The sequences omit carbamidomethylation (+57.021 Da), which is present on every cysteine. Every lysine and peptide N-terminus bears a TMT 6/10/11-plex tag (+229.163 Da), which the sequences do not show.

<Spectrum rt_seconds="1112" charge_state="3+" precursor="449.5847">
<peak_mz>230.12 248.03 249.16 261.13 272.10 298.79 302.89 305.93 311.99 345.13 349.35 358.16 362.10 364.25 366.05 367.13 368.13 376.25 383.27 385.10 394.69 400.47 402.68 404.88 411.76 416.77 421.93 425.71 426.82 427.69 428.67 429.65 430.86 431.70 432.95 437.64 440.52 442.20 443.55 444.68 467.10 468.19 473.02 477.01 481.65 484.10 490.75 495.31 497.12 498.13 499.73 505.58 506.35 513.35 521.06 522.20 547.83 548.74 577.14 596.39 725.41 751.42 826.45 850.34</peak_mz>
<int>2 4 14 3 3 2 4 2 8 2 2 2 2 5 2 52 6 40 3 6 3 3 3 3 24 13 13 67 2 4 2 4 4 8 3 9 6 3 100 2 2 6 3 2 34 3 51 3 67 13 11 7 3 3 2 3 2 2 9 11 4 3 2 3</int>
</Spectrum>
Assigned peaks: 272.10 (y2 +PR); 497.12 (y4 +PQ); 249.16 (y4++); 596.39 (y5 +V); 298.79 (y5++); 725.41 (y6 +E); 826.45 (y7 +T); 442.20 (y8++ +G); 490.75 (y9++ +P); 367.13 (b1 +H); 311.99 (b4++ +PGT); 751.42 (b5 +E); 376.25 (b5++); 850.34 (b6 +V); 425.71 (b6++); 416.77 (b6-H2O++); 443.55 (parent-H2O+++); 368.13 (b1 iso1); 498.13 (y4 iso1)
Best hit: HPGTEVPQPR - very high
Molecular formula: C56[13C]4H96N17[15N]O17
Mass error: +1.3 ppm
Bond coverage: 7 of 9
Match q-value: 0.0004

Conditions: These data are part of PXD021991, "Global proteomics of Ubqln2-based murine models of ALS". Organisms in this study: Homo sapiens and Mus musculus. Recorded for this sample: material: hippocampus; tmt channels: Ubqln2 knockout and wild type littermates mixed; method: TMT10-plex SPS-MS3, Orbitrap Fusion; fraction: 9. Digestion was done with trypsin. Dissociation method: CID. Fragment tolerance: 0.5 m/z.